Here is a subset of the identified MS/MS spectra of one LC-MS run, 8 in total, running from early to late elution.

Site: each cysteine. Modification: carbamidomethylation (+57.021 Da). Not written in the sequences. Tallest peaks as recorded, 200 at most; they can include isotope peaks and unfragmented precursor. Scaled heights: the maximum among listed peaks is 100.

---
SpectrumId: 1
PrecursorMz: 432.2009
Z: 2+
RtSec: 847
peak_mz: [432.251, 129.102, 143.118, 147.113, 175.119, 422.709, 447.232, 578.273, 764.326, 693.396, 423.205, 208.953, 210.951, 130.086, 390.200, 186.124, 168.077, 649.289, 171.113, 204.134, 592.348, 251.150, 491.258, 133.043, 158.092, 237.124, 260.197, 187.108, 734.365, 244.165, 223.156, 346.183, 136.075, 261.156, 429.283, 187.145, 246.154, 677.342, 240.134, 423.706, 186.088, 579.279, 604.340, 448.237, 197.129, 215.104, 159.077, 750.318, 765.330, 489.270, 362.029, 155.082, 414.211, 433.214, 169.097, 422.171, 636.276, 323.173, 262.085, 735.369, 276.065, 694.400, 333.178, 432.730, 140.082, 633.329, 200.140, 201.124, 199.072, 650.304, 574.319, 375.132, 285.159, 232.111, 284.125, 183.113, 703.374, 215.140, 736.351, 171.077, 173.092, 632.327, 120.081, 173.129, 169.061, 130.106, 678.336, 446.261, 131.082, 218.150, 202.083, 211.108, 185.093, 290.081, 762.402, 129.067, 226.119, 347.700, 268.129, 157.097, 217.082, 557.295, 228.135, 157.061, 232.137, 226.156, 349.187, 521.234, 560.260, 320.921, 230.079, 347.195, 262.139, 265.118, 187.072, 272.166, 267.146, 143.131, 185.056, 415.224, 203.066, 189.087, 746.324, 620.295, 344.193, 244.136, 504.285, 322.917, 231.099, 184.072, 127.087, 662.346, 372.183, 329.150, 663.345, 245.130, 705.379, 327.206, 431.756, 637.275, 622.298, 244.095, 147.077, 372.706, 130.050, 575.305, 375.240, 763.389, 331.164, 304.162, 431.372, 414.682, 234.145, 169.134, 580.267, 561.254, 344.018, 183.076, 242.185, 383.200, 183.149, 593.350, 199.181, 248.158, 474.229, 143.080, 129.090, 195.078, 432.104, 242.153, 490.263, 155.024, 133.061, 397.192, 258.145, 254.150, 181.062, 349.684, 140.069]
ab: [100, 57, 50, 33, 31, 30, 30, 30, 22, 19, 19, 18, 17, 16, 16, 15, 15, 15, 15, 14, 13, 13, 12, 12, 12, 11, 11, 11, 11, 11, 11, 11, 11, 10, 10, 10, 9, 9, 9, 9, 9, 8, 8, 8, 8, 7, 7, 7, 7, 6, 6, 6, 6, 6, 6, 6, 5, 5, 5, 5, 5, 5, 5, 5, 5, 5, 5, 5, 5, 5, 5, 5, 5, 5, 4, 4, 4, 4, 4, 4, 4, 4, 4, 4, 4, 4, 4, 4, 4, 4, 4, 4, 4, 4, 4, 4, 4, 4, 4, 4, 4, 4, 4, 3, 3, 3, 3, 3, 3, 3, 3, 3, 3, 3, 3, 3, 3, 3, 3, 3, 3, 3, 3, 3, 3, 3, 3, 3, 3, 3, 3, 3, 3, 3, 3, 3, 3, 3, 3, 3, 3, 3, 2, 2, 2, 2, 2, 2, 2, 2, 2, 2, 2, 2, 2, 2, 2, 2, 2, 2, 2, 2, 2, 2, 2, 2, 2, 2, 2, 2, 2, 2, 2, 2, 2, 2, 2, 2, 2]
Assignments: 147.11 [y1]; 204.13 [y2]; 333.18 [y3]; 390.20 [y4]; 489.27 [y5]; 649.29 [y6]; 764.33 [y7]; 215.10 [b2]; 375.13 [b3]; 129.10 [y1-H2O]; 130.09 [y1-NH3]; 186.12 [y2-H2O]; 372.18 [y4-H2O]; 746.32 [y7-H2O]; 187.11 [a2]; 133.04 [imm C(cam)]; 130.11 [y1-H2O isotope]; 765.33 [y7 isotope]
What it could be:
#1 VDCVGEGK - confident, 98%

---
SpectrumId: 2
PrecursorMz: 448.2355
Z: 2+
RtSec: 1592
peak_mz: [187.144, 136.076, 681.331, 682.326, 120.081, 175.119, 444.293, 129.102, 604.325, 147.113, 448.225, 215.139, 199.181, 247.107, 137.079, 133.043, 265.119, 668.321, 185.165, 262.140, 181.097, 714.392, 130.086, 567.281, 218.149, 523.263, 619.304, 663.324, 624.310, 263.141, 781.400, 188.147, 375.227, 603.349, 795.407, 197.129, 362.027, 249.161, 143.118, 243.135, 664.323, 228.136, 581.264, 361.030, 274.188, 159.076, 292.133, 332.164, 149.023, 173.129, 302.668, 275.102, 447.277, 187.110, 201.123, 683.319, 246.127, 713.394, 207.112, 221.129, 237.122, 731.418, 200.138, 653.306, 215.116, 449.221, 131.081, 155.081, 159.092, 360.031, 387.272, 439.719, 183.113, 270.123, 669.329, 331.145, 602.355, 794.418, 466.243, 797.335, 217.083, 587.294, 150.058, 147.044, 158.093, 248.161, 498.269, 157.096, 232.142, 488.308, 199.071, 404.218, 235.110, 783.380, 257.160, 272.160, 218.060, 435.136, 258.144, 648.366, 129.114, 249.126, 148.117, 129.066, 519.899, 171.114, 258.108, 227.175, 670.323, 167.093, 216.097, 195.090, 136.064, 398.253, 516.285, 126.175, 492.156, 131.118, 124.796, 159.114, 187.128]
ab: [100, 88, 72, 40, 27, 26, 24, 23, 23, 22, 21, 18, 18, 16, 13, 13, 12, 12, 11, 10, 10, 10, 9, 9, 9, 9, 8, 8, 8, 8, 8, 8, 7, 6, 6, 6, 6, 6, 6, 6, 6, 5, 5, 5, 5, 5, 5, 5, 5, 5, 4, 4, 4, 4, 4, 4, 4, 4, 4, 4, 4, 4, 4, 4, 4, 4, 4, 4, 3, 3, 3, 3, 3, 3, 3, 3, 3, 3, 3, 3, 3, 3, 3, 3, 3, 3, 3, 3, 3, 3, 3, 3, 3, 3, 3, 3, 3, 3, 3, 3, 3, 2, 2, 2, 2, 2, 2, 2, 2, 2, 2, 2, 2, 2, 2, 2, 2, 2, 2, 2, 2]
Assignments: 175.12 [y1]; 232.14 [y2]; 466.24 [y4]; 523.26 [y5]; 262.14 [y5++]; 624.31 [y6]; 681.33 [y7]; 794.42 [y8]; 215.14 [b2]; 272.16 [b3]; 158.09 [y1-NH3]; 215.12 [y2-NH3]; 663.32 [y7-H2O]; 332.16 [y7-H2O++]; 197.13 [b2-H2O]; 187.14 [a2]; 439.72 [p-NH3++]; 216.10 [int. GTG]; 120.08 [imm F]; 129.11 [imm R]; 188.15 [a2 isotope]; 664.32 [y7-H2O isotope]
What it could be:
#1 TLGTGSFGR - probable, 95%

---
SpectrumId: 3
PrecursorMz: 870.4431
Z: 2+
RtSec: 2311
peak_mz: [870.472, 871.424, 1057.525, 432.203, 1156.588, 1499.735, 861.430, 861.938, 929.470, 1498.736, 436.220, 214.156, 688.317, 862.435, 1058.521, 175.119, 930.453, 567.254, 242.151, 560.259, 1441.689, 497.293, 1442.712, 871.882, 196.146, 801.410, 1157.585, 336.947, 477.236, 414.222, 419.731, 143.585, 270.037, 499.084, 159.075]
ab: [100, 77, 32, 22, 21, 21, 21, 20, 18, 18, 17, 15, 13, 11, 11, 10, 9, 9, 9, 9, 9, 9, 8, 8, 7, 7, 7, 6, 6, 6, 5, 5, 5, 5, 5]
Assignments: 175.12 [y1]; 432.20 [y3]; 560.26 [y4]; 688.32 [y5]; 801.41 [y6]; 929.47 [y7]; 1057.53 [y8]; 1156.59 [y9]; 1441.69 [y12]; 1498.74 [y13]; 242.15 [b2]; 436.22 [b5-NH3]; 567.25 [b6-NH3]; 214.16 [a2]; 861.43 [p-H2O++]; 861.94 [p-H2O++ isotope]; 862.44 [p-H2O++ 2nd isotope]; 1058.52 [y8 isotope]; 1157.59 [y9 isotope]; 1499.74 [y13 isotope]
What it could be:
#1 QIGPGMVQQIQQPCR - confident, 99%

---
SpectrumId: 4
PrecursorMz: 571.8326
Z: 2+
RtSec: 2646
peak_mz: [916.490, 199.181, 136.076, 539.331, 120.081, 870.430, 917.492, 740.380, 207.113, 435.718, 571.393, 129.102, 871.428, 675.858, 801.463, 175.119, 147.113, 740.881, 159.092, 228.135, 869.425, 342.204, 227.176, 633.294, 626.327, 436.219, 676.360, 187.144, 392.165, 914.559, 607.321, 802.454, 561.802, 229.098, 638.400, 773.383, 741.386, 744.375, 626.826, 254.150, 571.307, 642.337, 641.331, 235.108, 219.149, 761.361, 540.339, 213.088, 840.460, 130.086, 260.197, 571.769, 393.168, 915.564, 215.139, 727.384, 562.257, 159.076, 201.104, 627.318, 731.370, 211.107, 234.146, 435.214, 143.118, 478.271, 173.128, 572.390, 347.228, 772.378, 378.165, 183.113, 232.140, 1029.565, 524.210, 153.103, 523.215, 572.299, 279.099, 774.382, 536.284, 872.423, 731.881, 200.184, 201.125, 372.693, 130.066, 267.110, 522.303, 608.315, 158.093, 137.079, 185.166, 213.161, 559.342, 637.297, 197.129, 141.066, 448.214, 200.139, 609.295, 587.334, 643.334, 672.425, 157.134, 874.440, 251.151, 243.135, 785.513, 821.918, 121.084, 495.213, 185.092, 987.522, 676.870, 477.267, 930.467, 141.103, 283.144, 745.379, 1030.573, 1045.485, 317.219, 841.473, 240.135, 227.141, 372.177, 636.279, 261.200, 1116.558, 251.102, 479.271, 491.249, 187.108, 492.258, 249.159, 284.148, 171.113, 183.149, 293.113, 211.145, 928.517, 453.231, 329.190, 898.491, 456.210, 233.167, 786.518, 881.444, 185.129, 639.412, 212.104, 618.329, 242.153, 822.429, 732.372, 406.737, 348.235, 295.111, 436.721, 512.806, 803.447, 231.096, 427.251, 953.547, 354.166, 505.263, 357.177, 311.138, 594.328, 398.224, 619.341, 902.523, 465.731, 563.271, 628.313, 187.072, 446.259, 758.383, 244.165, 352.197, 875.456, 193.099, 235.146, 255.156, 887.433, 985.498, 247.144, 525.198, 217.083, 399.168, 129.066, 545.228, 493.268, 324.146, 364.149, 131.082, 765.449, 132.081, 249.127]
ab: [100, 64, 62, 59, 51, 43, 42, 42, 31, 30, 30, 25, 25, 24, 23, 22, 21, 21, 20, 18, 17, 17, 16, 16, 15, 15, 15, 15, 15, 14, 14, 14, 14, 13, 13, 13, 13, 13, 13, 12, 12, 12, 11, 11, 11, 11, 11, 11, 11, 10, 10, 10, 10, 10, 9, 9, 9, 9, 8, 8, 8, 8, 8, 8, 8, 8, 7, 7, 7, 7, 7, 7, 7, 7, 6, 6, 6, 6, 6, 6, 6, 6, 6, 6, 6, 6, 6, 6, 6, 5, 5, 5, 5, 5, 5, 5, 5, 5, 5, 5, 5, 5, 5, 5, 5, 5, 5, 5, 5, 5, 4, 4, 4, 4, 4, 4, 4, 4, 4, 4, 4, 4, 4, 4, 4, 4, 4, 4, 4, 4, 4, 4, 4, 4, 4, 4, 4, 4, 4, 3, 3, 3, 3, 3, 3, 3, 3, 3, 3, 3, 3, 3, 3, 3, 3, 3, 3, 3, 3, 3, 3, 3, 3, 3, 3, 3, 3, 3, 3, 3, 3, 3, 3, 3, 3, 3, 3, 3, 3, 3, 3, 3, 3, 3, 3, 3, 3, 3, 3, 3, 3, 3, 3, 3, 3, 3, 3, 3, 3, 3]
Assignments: 175.12 [y1]; 329.19 [y3]; 539.33 [y5]; 638.40 [y6]; 801.46 [y7]; 916.49 [y8]; 1029.57 [y9]; 227.18 [b2]; 342.20 [b3]; 505.26 [b4]; 158.09 [y1-NH3]; 522.30 [y5-NH3]; 199.18 [a2]; 378.17 [int. DYV]; 491.25 [int. LDYV]; 136.08 [imm Y]; 137.08 [imm Y isotope]; 200.18 [a2 isotope]; 540.34 [y5 isotope]; 917.49 [y8 isotope]; 1030.57 [y9 isotope]
What it could be:
#1 LLDYVPIGPR - probable, 90%

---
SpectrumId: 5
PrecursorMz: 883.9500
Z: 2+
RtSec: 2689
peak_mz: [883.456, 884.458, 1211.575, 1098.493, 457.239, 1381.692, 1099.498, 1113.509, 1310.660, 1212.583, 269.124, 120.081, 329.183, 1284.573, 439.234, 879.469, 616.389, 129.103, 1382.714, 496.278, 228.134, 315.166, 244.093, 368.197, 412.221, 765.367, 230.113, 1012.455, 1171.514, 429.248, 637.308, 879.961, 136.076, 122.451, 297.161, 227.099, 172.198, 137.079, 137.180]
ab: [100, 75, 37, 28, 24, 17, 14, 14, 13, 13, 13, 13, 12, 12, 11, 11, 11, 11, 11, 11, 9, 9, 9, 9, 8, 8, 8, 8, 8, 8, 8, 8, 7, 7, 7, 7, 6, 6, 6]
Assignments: 496.28 [y4]; 1098.49 [y10]; 1211.58 [y11]; 1310.66 [y12]; 1381.69 [y13]; 228.13 [b3]; 315.17 [b4]; 457.24 [b6]; 129.10 [y1-H2O]; 368.20 [b5-H2O]; 439.23 [b6-H2O]; 429.25 [a6]; 230.11 [int. SAA]; 329.18 [int. AVSA]; 136.08 [imm Y]; 1099.50 [y10 isotope]; 1212.58 [y11 isotope]
What it could be:
#1 GAVSAAVISEEDAASYVK - probable, 90%

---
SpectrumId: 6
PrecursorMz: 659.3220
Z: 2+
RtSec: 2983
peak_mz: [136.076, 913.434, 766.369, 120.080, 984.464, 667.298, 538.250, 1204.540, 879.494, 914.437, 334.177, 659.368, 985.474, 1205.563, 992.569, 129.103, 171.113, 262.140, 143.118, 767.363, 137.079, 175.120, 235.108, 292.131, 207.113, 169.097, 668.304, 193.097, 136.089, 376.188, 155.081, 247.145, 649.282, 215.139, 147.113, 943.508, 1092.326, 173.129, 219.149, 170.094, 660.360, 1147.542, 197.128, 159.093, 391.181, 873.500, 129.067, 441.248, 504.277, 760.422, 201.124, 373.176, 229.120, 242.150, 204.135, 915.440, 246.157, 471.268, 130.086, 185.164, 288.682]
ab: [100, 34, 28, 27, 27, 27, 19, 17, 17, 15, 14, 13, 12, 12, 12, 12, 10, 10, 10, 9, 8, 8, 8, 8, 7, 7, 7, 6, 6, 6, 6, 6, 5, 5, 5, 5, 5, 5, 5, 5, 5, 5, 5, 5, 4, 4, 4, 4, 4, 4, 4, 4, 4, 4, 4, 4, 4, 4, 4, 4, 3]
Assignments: 147.11 [y1]; 262.14 [y2]; 391.18 [y3]; 538.25 [y4]; 667.30 [y5]; 766.37 [y6]; 913.43 [y7]; 984.46 [y8]; 1147.54 [y9]; 1204.54 [y10]; 171.11 [b2]; 334.18 [b3]; 129.10 [y1-H2O]; 130.09 [y1-NH3]; 373.18 [y3-H2O]; 649.28 [y5-H2O]; 143.12 [a2]; 201.12 [int. VE-CO]; 207.11 [int. YA-CO]; 219.15 [int. FV-CO]; 229.12 [int. VE]; 235.11 [int. YA]; 247.15 [int. FV]; 292.13 [int. GYA]; 376.19 [int. FVE]; 120.08 [imm F]; 136.08 [imm Y]; 137.08 [imm Y isotope]; 668.30 [y5 isotope]; 914.44 [y7 isotope]; 915.44 [y7 2nd isotope]; 985.47 [y8 isotope]
What it could be:
#1 LGYAFVEFEDK - confident, 99%

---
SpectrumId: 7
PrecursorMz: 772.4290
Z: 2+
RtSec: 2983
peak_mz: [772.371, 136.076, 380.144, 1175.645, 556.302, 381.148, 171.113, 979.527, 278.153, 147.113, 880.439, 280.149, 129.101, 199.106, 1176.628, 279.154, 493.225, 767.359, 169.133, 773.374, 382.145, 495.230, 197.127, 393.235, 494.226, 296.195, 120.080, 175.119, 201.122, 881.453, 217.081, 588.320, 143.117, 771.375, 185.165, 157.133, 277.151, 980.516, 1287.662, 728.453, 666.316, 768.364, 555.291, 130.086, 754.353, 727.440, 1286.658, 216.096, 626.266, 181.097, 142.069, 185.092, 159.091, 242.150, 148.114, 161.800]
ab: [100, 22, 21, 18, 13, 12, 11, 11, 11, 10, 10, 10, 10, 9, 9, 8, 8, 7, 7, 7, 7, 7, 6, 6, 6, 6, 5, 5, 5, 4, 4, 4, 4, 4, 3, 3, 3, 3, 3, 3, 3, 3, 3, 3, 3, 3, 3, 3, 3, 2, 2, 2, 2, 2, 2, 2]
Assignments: 175.12 [y1]; 666.32 [y5]; 767.36 [y6]; 880.44 [y7]; 979.53 [y8]; 1175.65 [y10]; 588.32 [y10++]; 171.11 [b2]; 143.12 [a2]; 296.20 [int. PVV]; 136.08 [imm Y]; 768.36 [y6 isotope]
What it could be:
#1 GLPTPVVITVYNDR - confident, 99%

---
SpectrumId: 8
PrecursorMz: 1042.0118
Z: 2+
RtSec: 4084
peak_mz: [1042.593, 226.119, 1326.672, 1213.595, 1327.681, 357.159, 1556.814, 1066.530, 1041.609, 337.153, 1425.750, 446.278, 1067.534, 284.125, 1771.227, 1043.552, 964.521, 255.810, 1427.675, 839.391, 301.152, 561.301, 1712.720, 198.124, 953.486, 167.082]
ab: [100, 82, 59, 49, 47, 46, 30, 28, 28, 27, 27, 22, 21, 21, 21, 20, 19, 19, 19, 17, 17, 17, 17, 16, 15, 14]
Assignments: 446.28 [y3]; 561.30 [y4]; 839.39 [y6]; 1066.53 [y8]; 1213.60 [y9]; 1326.67 [y10]; 1425.75 [y11]; 1556.81 [y12]; 284.13 [b3-H2O]; 198.12 [int. PQ-CO]; 226.12 [int. PQ]; 357.16 [int. PQM]; 1067.53 [y8 isotope]; 1327.68 [y10 isotope]
What it could be:
#1 ATEPQMVLFNLYDDWLK - probable, 85%
#2 none of these - unlikely, 15%

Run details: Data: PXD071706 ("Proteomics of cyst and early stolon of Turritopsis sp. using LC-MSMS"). Proteomic comparison of mechanical injury-induced cysts and early stolons of the immortal jellyfish Turritopsis sp., focusing on extracellular signal sensing and translation initiation. Three biological replicates of each stage were analysed label-free. Sample conditions: organism: Turritopsis sp; material: early stolon; treatment: mechanical injury. Peptides were produced with trypsin as the protease. For these measurements the instrument was LTQ Orbitrap and fragmentation was done by HCD.